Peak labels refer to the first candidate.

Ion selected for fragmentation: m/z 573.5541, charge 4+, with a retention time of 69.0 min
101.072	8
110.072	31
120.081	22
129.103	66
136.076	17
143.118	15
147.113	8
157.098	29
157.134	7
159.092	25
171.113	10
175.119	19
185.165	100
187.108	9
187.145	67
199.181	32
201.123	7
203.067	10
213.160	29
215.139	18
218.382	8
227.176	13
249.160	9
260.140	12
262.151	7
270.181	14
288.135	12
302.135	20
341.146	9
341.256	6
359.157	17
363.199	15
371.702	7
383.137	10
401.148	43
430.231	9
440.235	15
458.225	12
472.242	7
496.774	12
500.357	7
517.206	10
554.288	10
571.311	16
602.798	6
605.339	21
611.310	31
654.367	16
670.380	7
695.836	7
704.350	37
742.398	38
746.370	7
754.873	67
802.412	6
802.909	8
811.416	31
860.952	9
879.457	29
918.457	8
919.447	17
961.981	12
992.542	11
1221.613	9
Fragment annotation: [(175.119, "y1+ +R"), (262.151, "y2+ +S"), (363.199, "y3+ +T"), (605.339, "y4+ +K[+114.0429]"), (742.398, "y5+ +H"), (371.702, "y5++"), (879.457, "y6+ +H"), (440.235, "y6++"), (992.542, "y7+ +I"), (496.774, "y7++"), (554.288, "y8++ +D"), (1221.613, "y9+ +N"), (611.310, "y9++"), (704.350, "y10++ +W"), (754.873, "y11++ +T"), (811.416, "y12++ +I"), (860.952, "y13++ +V"), (918.457, "y14++ +D"), (961.981, "y15++ +S"), (213.160, "b2+ +VL"), (270.181, "b3+ +G"), (571.311, "b6+ +VSD"), (670.380, "b7+ +V"), (602.798, "y9-NH3++"), (695.836, "y10-NH3++"), (802.412, "y12-H2O++"), (802.909, "y12-NH3++"), (185.165, "a2+"), (129.103, "int. GV-CO"), (143.118, "int. LG-CO"), (157.098, "int. GV"), (171.113, "int. LG"), (187.108, "int. VS"), (187.145, "int. IT-CO"), (203.067, "int. SD"), (215.139, "int. IT"), (260.140, "int. TW-CO"), (288.135, "int. TW"), (302.135, "int. VSD"), (359.157, "int. GVSD"), (517.206, "int. TWND"), (110.072, "imm(H)"), (159.092, "imm(W)")]
Interpretation: VLGVSDVITWNDIHHK[+114.0429]TSR - very strong
Modified residues: a diglycine remnant of ubiquitin on K16
Molecular formula: C100H159N31O31
Explained intensity: 77%
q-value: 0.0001
Neutral mass: 2290.187 Da
Residues the ladder does not order: V1-L2

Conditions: The sample derives from Homo sapiens. Conditions of this sample: strain: U2OS; material: cells; treatment: MG132 (proteasome inhibitor); dose: 10 µM; time: 4 h; medium: DMEM with 10% fetal bovine serum; extract: diGly (K-ε-GG) antibody enrichment; fraction: pool P2. Proteolysis: trypsin. The spectra come from Q Exactive, and fragmentation was by HCD.